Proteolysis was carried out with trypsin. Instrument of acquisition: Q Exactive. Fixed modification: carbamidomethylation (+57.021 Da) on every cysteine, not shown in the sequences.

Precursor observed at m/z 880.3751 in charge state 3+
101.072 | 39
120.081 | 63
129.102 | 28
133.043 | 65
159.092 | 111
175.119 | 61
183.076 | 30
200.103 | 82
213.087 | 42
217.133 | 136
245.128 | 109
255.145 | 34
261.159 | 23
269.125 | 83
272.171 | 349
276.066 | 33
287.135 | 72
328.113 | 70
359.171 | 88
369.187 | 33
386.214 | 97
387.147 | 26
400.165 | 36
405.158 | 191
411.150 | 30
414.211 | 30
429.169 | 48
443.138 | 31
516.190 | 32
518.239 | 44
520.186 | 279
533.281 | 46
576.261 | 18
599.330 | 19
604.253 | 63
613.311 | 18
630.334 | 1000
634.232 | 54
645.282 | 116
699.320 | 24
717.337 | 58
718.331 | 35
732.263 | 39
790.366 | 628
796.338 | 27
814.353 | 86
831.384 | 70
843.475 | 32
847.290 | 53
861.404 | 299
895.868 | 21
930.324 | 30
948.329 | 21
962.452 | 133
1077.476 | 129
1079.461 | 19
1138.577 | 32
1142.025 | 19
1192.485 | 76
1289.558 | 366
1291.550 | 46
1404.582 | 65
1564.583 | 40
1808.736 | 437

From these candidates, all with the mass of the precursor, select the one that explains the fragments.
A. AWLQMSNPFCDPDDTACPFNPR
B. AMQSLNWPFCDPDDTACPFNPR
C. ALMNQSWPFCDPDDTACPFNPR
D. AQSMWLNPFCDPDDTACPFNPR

D
Looking at matched b and y ions, we get 16 for A, 15 for B, 15 for C and 18 for D.

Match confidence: secure, 99%
Interpreted peaks: 101.072 [immonium Q]; 120.081 [immonium F]; 133.043 [immonium C(cam)]; 159.092 [immonium W]; 175.119 [y1]; 183.076 [b2-NH3]; 200.103 [b2]; 213.087 [int DP]; 217.133 [int PF-CO]; 245.128 [int PF]; 255.145 [y2-NH3]; 269.125 [b3-H2O]; 272.171 [y2]; 276.066 [int CD]; 287.135 [b3]; 328.113 [int DPD]; 359.171 [int NPF]; 369.187 [y3-NH3]; 386.214 [y3]; 387.147 [int SMW-H2O]; 400.165 [b4-H2O]; 405.158 [int SMW]; 414.211 [int WLN]; 443.138 [int DPDD]; 518.239 [int SMWL]; 520.186 [int PFCD]; 533.281 [y4]; 576.261 [a5]; 604.253 [b5]; 613.311 [y5-NH3]; 630.334 [y5]; 645.282 [y11^2]; 717.337 [b6]; 732.263 [int PFCDPD]; 790.366 [y6]; 814.353 [b7-NH3]; 831.384 [b7]; 861.404 [y7]; 895.868 [y15-H2O^2]; 962.452 [y8]; 1077.476 [y9]; 1289.558 [y11]; 1404.582 [y12]; 1808.736 [y15]